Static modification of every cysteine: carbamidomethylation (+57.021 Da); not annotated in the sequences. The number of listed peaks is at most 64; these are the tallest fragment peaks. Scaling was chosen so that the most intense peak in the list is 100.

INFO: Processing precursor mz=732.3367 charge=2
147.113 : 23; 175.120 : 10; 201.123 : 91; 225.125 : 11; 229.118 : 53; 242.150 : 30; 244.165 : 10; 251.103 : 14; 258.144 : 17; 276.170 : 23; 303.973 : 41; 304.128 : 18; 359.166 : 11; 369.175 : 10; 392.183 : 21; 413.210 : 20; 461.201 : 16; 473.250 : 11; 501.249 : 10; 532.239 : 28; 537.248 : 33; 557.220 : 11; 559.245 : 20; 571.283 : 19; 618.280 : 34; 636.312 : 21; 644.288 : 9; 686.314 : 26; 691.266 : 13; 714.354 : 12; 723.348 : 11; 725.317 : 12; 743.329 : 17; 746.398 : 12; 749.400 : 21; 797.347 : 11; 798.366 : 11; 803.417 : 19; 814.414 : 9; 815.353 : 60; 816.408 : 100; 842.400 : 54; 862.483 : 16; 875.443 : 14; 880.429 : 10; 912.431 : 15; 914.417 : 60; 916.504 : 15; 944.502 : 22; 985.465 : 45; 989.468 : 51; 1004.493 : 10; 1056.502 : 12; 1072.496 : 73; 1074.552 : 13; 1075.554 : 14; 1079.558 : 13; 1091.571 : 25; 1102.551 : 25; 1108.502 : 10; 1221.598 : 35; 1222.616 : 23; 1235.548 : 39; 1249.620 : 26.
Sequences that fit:
- DIYSAVEDASHEK 0.99
Theoretical neutral mass: 1462.6576 Da | Precursor error: +0.8 ppm | Intensity explained: 41% | Cleavages seen: 9 of 12 | Measured neutral mass: 1462.659 Da
Explained peaks:
m/z 147.11: y1
m/z 201.12: a2
m/z 229.12: b2
m/z 251.10: int(YS)
m/z 258.14: y2-H2O
m/z 392.18: b3
m/z 413.21: y3
m/z 461.20: b4-H2O
m/z 532.24: b5-H2O
m/z 571.28: y5
m/z 618.28: y11++
m/z 686.31: y6
m/z 797.35: y7-H2O
m/z 815.35: y7
m/z 914.42: y8
m/z 985.47: y9
m/z 1072.50: y10
m/z 1235.55: y11

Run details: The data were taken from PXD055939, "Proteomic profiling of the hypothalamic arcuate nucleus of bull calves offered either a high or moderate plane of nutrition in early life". Sample origin: Bos taurus. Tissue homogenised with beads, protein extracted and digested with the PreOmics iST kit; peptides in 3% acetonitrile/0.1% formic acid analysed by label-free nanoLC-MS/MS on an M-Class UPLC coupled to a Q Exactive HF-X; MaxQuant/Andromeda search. Sample conditions: material: hypothalamic arcuate nucleus. Protein cleavage by trypsin. MS2 fragmentation method: HCD.